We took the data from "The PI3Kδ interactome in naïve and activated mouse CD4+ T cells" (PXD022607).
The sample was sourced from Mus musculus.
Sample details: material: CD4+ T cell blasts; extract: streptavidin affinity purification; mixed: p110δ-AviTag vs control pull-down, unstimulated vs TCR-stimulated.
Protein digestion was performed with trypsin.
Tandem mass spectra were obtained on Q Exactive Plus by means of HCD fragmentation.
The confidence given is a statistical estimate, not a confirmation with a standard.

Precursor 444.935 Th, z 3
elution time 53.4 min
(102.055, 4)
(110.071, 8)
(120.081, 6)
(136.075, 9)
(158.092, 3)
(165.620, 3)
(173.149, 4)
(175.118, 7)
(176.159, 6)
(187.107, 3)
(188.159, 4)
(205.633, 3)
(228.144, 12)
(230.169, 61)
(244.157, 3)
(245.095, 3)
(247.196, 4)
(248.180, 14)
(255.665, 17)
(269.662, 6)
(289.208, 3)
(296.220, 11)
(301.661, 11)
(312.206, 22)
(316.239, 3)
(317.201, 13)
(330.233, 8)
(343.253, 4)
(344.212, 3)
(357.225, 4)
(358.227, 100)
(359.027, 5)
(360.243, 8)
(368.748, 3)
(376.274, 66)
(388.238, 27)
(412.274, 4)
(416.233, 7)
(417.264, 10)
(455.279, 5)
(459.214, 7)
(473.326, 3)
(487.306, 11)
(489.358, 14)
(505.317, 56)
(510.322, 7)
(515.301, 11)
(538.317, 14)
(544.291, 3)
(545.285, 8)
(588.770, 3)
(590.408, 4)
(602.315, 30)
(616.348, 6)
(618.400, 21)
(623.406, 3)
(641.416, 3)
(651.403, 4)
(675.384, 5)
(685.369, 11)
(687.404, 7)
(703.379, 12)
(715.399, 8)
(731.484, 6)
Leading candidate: (tmt)-QPM(ox)ILEK(tmt) (0.99)
Mods: a TMT 6/10/11-plex tag on the N-terminus, oxidation on M3 and a TMT 6/10/11-plex tag on K7
Chemical formula: C54[13C]8H107N11[15N]2O16S
Theoretical neutral mass: 1331.7889 Da
Explained intensity: 54%
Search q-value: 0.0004
Source protein: Elongation factor Tu, mitochondrial (Tufm, Q8BFR5)
Location: 412-418
Taxon: Mus musculus
Order taken from the database: none
Fragment annotation: 376.274: y1 | 505.317: y2 | 618.400: y3 | 731.484: y4 | 358.227: b1 | 455.279: b2 | 602.315: b3 | 715.399: b4 | 487.306: y2-H2O | 244.157: y2-H2O^2 | 538.317: b3-CH4SO | 651.403: b4-CH4SO | 330.233: a1 | 687.404: a4 | 245.095: internal PM(ox) | 102.055: E immonium | 230.169: cleaved tag